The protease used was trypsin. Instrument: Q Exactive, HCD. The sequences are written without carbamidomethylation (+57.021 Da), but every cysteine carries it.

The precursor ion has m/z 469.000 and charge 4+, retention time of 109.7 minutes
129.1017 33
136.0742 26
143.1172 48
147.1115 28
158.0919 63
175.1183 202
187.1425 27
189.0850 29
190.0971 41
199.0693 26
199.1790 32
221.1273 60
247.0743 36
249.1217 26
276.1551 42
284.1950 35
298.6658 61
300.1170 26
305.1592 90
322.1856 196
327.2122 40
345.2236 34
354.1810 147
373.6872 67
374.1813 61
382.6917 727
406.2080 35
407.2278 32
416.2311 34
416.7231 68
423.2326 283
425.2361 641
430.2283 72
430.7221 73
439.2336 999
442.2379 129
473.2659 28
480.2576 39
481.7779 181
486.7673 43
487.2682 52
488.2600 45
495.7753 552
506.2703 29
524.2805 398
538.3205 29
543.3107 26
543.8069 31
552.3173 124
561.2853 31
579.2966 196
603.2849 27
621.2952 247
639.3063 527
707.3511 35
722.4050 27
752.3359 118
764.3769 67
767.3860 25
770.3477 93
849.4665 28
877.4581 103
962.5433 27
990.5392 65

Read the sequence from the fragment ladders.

Precursor m/z = 469.000, charge = 4+, neutral mass = 1871.971 Da.

y-ion series, C-terminus onward, starting at 19.018 (water plus a proton):
y1 175.1183: +156.1005 = R
y2 322.1856: +147.0673 = F
y3 423.2326: +101.0470 = T
y4 524.2805: +101.0479 = T
y5 639.3063: +115.0258 = D
y6 770.3477: +131.0414 = M
Taking the last y ion from MH+ leaves 1102.63 = an unread stretch

b ions read from the N-terminal end; the starting point is a proton (1.007):
b 327.2122: +326.2049 = an unread stretch
b 442.2379: +115.0257 = perhaps D
b 579.2966: +137.0587 = H
b 707.3511: +128.0545 = Q
b 764.3769: +57.0258 = G
b 877.4581: +113.0812 = L/I
b 990.5392: +113.0811 = L/I

Joining the ladders at b 990.5392 and y 770.3477: 113.10 = L/I

Putting the steps together: [326.2049][115.0257]HQGLLLMDTTFR. This is not a full sequence. Leu and Ile weigh the same, so both are written L.

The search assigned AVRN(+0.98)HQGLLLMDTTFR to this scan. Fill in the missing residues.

AVR weighs 326.207, for the gap of 326.2049.
N(+0.98) weighs 115.027, for the gap of 115.0257.
The peptide's calculated mass is 1871.968 Da.

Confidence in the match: 98%
Peak labels: a2 at 143.1172, y1-NH3 at 158.0919, y1 at 175.1183, int. TF-CO at 221.1273, int. MD at 247.0743, int. TF at 249.1217, int. GLL at 284.1950, y2-NH3 at 305.1592, y2 at 322.1856, b3 at 327.2122, b6²⁺ at 354.1810, b7-H2O²⁺ at 373.6872, b7-NH3²⁺ at 374.1813, b7²⁺ at 382.6917, y3-NH3 at 406.2080, y3 at 423.2326, b8-H2O²⁺ at 430.2283, b8-NH3²⁺ at 430.7221, b8²⁺ at 439.2336, b4 at 442.2379, b9-H2O²⁺ at 486.7673, b9-H2O²⁺ iso1 at 487.2682, b9²⁺ at 495.7753, y4-H2O at 506.2703, y4 at 524.2805, b10-H2O²⁺ at 543.3107, b10-NH3²⁺ at 543.8069, b10²⁺ at 552.3173, b5-H2O at 561.2853, b5 at 579.2966, y5-H2O at 621.2952, y5 at 639.3063, b6 at 707.3511, y6-H2O at 752.3359, b7 at 764.3769, b14-H2O²⁺ at 767.3860, y6 at 770.3477, a8 at 849.4665, b8 at 877.4581, a9 at 962.5433, b9 at 990.5392